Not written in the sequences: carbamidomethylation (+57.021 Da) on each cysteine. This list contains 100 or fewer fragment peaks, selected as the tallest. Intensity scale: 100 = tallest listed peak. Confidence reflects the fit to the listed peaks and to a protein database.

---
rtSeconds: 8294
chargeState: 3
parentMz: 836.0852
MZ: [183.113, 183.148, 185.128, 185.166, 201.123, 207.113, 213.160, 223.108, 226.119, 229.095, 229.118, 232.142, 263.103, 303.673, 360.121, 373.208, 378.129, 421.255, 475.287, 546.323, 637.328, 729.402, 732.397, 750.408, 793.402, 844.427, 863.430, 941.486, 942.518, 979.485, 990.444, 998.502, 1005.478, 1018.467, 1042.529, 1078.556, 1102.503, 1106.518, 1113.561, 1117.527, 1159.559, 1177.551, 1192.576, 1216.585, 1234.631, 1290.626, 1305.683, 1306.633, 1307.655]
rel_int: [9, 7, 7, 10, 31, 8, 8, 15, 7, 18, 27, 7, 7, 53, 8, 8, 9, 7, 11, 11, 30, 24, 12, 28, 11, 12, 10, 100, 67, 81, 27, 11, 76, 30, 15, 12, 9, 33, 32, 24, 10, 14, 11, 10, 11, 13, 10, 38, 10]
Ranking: {"INGGWLDFDVVIATPDMM[Oxidation]AIVGR": "tentative, 50%", "INGGWLDFDVVIATPDM[Oxidation]MAIVGR": "tentative, 40%"}
Measured neutral mass: 2505.234 Da
Peak identities for the leading candidate: 941.486 is y9-CH4SO, 1005.478 is y9, 1106.518 is y10, 1113.561 is y11-CH4SO, 637.328 is y12-NH3^2, 1018.467 is b9, 1117.527 is b10, 729.402 is y7-CH4SO, 1042.529 is y10-CH4SO, 1177.551 is y11, 1290.626 is y12, 844.427 is y8-CH4SO, 793.402 is y7, 1216.585 is b11, 1159.559 is y11-H2O, 378.129 is int(DFD), 232.142 is y2

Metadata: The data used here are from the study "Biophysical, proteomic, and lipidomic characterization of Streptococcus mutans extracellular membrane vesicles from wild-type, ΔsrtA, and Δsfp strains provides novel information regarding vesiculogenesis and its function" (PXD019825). The sample was sourced from Streptococcus mutans serotype C. Sample details: material: cytoplasmic membrane; medium: Terleckyj defined medium; genotype: wild type. Digestion protease: trypsin. Acquired on Q Exactive HF.